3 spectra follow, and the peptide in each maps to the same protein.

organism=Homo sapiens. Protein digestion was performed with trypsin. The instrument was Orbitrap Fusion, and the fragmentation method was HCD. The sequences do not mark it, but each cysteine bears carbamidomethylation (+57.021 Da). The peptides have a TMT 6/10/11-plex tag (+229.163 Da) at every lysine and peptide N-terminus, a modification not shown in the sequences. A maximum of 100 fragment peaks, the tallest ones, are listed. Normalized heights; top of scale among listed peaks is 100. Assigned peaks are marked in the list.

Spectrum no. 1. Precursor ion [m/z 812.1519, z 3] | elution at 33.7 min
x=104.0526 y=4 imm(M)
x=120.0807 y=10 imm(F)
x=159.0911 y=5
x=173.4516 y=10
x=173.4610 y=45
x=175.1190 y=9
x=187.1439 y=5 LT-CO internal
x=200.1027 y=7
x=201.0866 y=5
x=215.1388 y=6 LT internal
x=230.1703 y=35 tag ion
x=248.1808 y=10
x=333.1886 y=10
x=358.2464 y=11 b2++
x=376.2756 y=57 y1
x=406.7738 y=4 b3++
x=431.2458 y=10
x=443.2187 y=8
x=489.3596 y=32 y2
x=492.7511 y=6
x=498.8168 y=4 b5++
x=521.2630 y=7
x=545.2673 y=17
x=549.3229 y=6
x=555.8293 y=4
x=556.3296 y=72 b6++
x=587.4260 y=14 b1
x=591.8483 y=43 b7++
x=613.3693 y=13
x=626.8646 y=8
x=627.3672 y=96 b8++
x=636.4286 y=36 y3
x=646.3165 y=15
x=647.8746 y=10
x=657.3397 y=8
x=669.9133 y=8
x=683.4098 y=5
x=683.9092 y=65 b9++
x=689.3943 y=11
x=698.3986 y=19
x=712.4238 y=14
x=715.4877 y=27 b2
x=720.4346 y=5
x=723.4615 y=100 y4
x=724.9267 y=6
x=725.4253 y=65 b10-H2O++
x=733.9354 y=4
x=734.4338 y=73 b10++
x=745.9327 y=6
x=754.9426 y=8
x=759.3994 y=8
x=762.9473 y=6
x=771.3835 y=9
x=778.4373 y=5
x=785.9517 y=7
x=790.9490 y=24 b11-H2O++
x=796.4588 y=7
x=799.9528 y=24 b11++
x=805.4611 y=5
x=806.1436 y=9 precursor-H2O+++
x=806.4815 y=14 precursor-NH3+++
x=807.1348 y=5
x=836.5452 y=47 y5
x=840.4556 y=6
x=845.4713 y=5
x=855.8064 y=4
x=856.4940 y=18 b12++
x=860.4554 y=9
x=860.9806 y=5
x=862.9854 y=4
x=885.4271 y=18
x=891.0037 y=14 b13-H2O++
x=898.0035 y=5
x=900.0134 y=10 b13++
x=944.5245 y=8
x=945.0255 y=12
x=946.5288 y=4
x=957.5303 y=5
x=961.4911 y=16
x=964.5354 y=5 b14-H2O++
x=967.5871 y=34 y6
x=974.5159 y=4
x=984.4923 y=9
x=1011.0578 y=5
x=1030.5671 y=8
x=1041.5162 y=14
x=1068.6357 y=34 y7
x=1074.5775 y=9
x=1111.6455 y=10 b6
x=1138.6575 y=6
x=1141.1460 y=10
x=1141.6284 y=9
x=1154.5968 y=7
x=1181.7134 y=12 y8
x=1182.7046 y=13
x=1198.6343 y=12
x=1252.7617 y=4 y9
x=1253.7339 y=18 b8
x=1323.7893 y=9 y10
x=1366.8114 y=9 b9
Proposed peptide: KQPPSDAALTMLSFIK - almost certain

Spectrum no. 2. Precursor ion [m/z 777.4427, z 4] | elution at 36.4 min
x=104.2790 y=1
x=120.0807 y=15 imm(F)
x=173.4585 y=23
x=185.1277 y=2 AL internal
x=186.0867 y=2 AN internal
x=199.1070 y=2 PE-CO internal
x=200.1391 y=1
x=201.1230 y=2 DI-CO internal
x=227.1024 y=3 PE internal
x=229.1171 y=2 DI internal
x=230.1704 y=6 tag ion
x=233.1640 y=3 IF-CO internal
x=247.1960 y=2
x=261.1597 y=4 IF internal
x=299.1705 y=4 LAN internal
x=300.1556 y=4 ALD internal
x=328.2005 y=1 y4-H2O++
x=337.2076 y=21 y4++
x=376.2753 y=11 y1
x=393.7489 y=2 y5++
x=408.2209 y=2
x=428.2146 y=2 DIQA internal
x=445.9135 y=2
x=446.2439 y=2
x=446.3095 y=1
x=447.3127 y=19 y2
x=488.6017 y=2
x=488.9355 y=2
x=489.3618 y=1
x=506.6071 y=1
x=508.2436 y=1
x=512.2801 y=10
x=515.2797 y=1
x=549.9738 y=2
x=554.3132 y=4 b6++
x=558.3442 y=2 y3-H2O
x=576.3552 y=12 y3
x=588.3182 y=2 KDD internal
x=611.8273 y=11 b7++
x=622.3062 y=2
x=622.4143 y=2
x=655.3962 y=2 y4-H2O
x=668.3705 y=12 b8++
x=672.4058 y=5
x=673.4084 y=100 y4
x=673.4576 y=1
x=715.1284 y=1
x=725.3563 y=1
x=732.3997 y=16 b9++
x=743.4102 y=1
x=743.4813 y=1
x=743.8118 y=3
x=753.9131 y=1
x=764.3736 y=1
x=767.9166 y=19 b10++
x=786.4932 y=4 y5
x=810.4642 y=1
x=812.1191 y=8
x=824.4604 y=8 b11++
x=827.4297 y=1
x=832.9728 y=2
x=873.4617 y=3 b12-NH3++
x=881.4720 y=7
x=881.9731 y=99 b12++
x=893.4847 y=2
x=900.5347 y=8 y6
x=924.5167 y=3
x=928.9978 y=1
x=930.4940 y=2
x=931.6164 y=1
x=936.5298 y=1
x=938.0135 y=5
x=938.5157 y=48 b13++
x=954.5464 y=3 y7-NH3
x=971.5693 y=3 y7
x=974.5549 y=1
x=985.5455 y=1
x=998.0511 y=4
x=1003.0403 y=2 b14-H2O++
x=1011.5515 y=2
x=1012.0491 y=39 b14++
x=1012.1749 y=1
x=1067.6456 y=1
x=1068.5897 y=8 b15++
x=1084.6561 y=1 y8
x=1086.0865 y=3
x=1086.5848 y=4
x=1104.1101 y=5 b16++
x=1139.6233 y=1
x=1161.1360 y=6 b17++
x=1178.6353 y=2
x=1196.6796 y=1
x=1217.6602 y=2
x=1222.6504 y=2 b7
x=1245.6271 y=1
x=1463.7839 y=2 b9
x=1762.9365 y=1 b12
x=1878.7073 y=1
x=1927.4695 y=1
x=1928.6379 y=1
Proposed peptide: NFSGKDDIQALDIFLANLPEAK - almost certain

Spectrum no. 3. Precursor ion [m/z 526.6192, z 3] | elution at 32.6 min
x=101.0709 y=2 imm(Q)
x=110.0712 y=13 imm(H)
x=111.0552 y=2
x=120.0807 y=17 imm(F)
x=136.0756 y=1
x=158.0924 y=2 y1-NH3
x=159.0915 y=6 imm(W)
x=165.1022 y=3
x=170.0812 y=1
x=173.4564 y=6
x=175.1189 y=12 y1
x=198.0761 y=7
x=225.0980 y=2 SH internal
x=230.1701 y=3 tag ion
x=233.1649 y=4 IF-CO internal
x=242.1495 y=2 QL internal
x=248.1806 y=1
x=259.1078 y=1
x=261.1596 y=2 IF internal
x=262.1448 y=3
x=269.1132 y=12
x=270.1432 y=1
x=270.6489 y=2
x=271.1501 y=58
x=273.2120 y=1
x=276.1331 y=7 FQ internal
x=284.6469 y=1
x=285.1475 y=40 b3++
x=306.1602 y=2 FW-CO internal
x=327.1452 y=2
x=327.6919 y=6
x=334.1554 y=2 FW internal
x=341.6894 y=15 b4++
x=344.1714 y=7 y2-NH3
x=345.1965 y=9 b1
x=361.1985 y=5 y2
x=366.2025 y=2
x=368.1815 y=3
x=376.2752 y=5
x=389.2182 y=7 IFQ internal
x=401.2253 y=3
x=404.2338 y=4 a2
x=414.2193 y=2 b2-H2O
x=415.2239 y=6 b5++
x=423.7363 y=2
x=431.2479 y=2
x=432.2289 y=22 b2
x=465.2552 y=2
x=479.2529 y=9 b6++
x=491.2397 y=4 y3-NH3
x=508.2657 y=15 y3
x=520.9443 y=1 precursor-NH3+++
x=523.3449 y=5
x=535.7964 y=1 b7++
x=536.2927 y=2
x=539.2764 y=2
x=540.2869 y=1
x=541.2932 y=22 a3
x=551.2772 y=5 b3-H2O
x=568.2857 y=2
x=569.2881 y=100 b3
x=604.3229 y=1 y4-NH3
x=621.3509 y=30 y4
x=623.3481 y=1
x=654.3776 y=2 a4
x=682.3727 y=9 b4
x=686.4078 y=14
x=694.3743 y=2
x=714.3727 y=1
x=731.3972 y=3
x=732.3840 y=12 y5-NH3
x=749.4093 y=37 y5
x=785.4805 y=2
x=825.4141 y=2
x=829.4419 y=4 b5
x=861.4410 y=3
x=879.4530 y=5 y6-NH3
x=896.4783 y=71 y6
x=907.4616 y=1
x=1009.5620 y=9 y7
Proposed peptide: DSHIFQLFWR - almost certain

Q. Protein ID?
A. E3 ubiquitin-protein ligase RNF213 (RNF213, Q63HN8).